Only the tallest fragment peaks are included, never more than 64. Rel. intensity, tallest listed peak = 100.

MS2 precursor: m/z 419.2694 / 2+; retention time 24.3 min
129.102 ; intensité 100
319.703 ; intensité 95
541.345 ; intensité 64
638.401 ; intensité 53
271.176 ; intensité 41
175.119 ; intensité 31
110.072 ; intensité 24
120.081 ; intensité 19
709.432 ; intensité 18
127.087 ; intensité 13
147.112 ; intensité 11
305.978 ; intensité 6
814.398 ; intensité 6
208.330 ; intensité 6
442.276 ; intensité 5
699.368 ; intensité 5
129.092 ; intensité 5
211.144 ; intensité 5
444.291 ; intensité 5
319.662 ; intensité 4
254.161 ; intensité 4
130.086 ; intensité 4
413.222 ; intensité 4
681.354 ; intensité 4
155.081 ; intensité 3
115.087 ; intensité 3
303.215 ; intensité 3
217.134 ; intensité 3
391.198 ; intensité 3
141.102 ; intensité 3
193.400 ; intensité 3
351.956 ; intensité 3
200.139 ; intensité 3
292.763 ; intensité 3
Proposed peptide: KAPPLVGR
Estimated probability: 99%
Molecular formula: C38H68N12O9; Precursor error: +1.2 ppm; Explained intensity: 56%; Bond coverage: 5 of 7; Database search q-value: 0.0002; From protein: Sideroflexin-2 (SFXN2, Q96NB2); Residues: 170-177; Precursor neutral mass: 836.524 Da; Order taken from the database: L5-G7
Fragment assignments: 319.703 -> y6++, 541.345 -> y5+, 638.401 -> y6+, 271.176 -> y5++, 175.119 -> y1+, 709.432 -> y7+, 211.144 -> PL internal, 444.291 -> y4+, 200.139 -> b2+

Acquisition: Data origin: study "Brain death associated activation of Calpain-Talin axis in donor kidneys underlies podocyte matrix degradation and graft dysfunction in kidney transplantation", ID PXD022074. organism=Homo sapiens. The sample: run type: fraction series; material: kidney cortex biopsy, pooled; fraction: gel slice 11. The sample was digested using trypsin. The instrument used was Q Exactive HF.